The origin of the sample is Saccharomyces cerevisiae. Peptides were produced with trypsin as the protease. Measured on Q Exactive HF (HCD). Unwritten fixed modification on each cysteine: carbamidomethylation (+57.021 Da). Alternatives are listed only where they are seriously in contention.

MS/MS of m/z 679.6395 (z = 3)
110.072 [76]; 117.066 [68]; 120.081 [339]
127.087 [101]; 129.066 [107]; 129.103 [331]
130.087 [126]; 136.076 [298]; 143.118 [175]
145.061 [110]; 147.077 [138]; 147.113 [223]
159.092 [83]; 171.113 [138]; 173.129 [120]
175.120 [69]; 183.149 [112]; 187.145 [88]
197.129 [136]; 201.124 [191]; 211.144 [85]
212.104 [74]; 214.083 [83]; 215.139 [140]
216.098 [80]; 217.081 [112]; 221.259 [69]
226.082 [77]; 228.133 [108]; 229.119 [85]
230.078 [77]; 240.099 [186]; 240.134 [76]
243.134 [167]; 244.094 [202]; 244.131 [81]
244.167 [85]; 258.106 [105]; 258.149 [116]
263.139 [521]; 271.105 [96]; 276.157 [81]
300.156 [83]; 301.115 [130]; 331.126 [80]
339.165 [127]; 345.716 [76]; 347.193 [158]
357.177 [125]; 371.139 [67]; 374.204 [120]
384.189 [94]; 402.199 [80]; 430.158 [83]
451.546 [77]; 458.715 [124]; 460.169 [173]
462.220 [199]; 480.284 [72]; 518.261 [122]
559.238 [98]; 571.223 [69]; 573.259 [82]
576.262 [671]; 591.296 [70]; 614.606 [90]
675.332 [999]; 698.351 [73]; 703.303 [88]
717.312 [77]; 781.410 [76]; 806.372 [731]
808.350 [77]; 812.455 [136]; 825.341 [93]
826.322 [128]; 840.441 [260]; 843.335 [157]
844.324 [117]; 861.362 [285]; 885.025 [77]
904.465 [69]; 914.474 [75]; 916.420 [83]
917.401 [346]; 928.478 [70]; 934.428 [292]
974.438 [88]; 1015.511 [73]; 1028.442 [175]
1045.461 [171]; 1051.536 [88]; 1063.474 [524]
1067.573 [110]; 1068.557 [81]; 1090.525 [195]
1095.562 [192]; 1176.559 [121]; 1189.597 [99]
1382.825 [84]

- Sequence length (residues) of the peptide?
  Residue count: 19.

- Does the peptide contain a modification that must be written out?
  No modification to report.

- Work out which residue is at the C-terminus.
  Lysine, i.e. K.

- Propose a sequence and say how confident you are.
  GSSGLSENEIEQMVNDAEK
How sure: 99%

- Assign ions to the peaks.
  147.113 y1 +K | 276.157 y2 +E | 347.193 y3 +A | 462.220 y4 +D | 576.262 y5 +N | 675.332 y6 +V | 806.372 y7 +M | 934.428 y8 +Q | 1063.474 y9 +E | 1176.559 y10 +I | 145.061 b2 +GS | 402.199 b5 +SGL | 861.362 b9 | 974.438 b10 +I | 129.103 y1-H2O | 130.087 y1-NH3 | 258.149 y2-H2O | 559.238 y5-NH3 | 916.420 y8-H2O | 917.401 y8-NH3 | 458.715 y8-H2O²⁺ | 1045.461 y9-H2O | 214.083 b3-H2O | 271.105 b4-H2O | 384.189 b5-H2O | 117.066 a2 | 374.204 a5 | 143.118 internal GL-CO | 171.113 internal GL | 173.129 internal LS-CO | 201.124 internal LS | 215.139 internal EI-CO | 216.098 internal EN-CO | 217.081 internal SE | 226.082 internal EN-H2O | 230.078 internal ND | 243.134 internal EI | 244.094 internal EN | 301.115 internal NDA | 331.126 internal SEN | 339.165 internal NEI-H2O | 357.177 internal NEI | 430.158 internal NDAE | 460.169 internal SENE

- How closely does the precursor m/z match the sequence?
  Error in ppm: -1.8 (calculated m/z 679.6408).

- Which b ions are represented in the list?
  b2, b5, b9 and b10.

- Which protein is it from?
  Import motor subunit, mitochondrial (SSC1, P0CS90), residues 526 to 544.